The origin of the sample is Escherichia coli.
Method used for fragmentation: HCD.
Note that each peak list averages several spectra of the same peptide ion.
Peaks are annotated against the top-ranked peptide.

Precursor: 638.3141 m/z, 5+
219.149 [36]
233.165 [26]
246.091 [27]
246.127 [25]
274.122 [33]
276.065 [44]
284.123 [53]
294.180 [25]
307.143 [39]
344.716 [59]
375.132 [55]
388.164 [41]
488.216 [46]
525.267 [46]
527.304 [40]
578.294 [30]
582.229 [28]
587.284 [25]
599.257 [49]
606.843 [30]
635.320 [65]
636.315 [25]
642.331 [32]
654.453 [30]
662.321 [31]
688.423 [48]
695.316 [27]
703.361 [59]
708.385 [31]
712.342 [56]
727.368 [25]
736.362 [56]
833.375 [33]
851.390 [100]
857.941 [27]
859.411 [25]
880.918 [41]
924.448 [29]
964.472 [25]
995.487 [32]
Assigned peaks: 527.304 (y(4)+) | 642.331 (y(5)+ +D) | 727.368 (y(12)++) | 880.918 (y(14)++ +C(cam)F) | 274.122 (b(2)+ +C(cam)L) | 388.164 (b(3)+ +N) | 599.257 (b(6)+ +PGG) | 712.342 (b(7)+ +I) | 859.411 (b(8)+ +F) | 662.321 (y(11)-NH3++) | 582.229 (b(6)-NH3+) | 695.316 (b(7)-NH3+) | 246.127 (a(2)+)
Proposed sequence: C(cam)LNPGGIFVAQNGVC(cam)FLQQEEAIDSHRK - 90%
Mods: carbamidomethylation on C1 and carbamidomethylation on C15; Molecular formula: C137H215N41O43S2; Matched intensity: 29%; Backbone bonds with an ion: 9 of 27; From protein: Polyamine aminopropyltransferase (speE, P09158); Residues: 181-208; Protein's organism: Escherichia coli; Order taken from the database: C1-L2, P4-G6, V9-V14, C15-F16, L17-I23, S25-K28